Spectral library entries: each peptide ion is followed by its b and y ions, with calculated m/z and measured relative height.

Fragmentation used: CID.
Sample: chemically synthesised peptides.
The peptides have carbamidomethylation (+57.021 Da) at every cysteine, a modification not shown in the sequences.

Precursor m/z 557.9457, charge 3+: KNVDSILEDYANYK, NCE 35
171.610/1 [b3(2+)]
212.613/1 [y3(2+)]
229.124/6 [b4(2+)]
243.145/7 [b2]
272.640/4 [b5(2+)]
310.176/16 [y2]
329.182/4 [b6(2+)]
329.663/5 [y5(2+)]
342.214/27 [b3]
385.724/36 [b7(2+)]
387.177/12 [y6(2+)]
424.219/24 [y3]
450.245/42 [b8(2+)]
451.698/45 [y7(2+)]
457.241/11 [b4]
495.256/55 [y4]
507.759/35 [b9(2+)]
508.240/57 [y8(2+)]
544.273/11 [b5]
564.782/1 [y9(2+)]
589.290/41 [b10(2+)]
608.298/7 [y10(2+)]
624.809/25 [b11(2+)]
657.357/100 [b6]
658.320/62 [y5]
665.812/9 [y11(2+)]
681.830/14 [b12(2+)]
715.346/7 [y12(2+)]
763.362/13 [b13(2+)]
770.441/45 [b7]
772.367/7 [y13(2+)]
773.346/69 [y6]
899.483/8 [b8]
902.389/42 [y7]
1014.510/7 [b9]
1015.473/9 [y8]

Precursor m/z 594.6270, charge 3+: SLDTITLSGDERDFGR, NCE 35
201.123/6 [b2]
316.150/3 [b3]
379.209/2 [y3]
390.193/3 [y6(2+)]
417.198/4 [b4]
476.218/10 [y8(2+)]
494.236/3 [y4]
519.734/11 [y9(2+)]
530.282/7 [b5]
576.276/13 [y10(2+)]
626.799/57 [y11(2+)]
631.330/2 [b6]
683.341/14 [y12(2+)]
733.865/17 [y13(2+)]
744.414/2 [b7]
791.379/100 [y14(2+)]
804.381/2 [b15(2+)]
831.446/2 [b8]

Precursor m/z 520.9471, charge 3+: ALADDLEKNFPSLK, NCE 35
185.128/4 [b2]
417.248/1 [y7(2+)]
444.282/5 [y4]
485.746/1 [b9(2+)]
538.311/2 [y9(2+)]
591.350/2 [y5]
595.824/2 [y10(2+)]
653.338/5 [y11(2+)]
688.856/100 [y12(2+)]
745.398/2 [y13(2+)]

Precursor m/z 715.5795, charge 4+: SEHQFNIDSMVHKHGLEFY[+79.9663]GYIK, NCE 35
217.082/2 [b2]
260.197/2 [y2]
354.141/8 [b3]
372.159/5 [b6(2+)]
423.260/3 [y3]
428.701/3 [b7(2+)]
435.694/3 [y6(2+)]
436.200/3 [y10(3+)]
475.879/1 [b12(3+)]
478.899/2 [y11(3+)]
480.282/5 [y4]
482.199/10 [b4]
486.215/9 [b8(2+)]
500.215/2 [y7(2+)]
518.577/2 [b13(3+)]
524.585/15 [y12(3+)]
529.731/7 [b9(2+)]
556.757/3 [y8(2+)]
557.608/11 [y13(3+)]
564.263/3 [b14(3+)]
583.271/5 [b15(3+)]
585.268/4 [y9(2+)]
595.251/4 [b10(2+)]
601.288/8 [y14(3+)]
620.965/25 [b16(3+)]
629.268/11 [b5]
630.299/100 [y15(3+)]
644.785/9 [b11(2+)]
653.797/13 [y10(2+)]
663.979/27 [b17(3+)]
668.641/14 [y16(3+)]
706.336/16 [y17(3+)]
717.844/4 [y11(2+)]
723.311/7 [y5]
743.311/20 [b6]
744.350/15 [y18(3+)]
777.362/8 [b13(2+)]
786.374/55 [y12(2+)]
793.373/37 [y19(3+)]
813.019/5 [b20(3+)]
835.908/24 [y13(2+)]
845.891/4 [b14(2+)]
856.395/11 [b7]
870.380/26 [y6]
874.402/5 [b15(2+)]
881.745/22 [y21(3+)]
901.428/21 [y14(2+)]
905.068/11 [b22(3+)]
924.760/2 [y22(3+)]
930.944/8 [b16(2+)]
944.944/36 [y15(2+)]
971.422/17 [b8]
995.465/3 [b17(2+)]
999.422/4 [y7]
1002.458/46 [y16(2+)]
1058.454/7 [b9]
1112.506/2 [y8]
1116.021/3 [y18(2+)]
1169.528/7 [y9]
1189.494/4 [b10]
1190.514/4 [b19(2+)]
1288.563/3 [b11]
1300.557/2 [b21(2+)]
1306.587/5 [y10]